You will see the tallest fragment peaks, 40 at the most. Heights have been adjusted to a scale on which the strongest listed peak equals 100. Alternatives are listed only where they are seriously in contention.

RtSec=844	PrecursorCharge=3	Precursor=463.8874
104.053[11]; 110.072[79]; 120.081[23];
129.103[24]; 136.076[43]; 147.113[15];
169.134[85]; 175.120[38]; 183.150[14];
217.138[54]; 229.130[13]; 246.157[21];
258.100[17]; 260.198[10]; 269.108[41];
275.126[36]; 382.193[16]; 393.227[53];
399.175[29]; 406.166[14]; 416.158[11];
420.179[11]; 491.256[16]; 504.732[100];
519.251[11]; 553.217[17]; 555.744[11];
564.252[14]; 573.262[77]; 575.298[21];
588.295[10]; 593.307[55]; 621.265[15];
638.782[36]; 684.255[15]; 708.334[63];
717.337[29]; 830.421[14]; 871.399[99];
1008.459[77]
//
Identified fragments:
175.12  y1
246.16  y2
393.23  y3
593.31  y5
708.33  y6
871.40  y7
1008.46  y8
504.73  y8++
573.26  y9++
638.78  y10++
382.19  b3
519.25  b4
399.18  b6++
229.13  y2-NH3
575.30  y5-H2O
564.25  y9-H2O++
217.14  a2
491.26  a4
269.11  MH internal
275.13  HH internal
406.17  MHH internal
416.16  HYD internal
553.22  HHYD internal
104.05  M immonium
110.07  H immonium
120.08  F immonium
136.08  Y immonium
Likeliest peptide: LMHHYDEAFAR
Confidence: 0.99
Cleavages seen: 9 of 10
Order taken from the database: E7-A8

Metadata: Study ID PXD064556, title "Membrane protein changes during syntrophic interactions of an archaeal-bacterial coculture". Organisms in this study: Nitratidesulfovibrio vulgaris str. Hildenborough and Methanococcus maripaludis S2. Experimental condition: material: whole cells; medium: CCMA medium, anaerobic, 37 °C; time: stationary phase. The enzyme used for digestion was trypsin. Spectra were acquired by HCD fragmentation; the instrument was Orbitrap Exploris 480.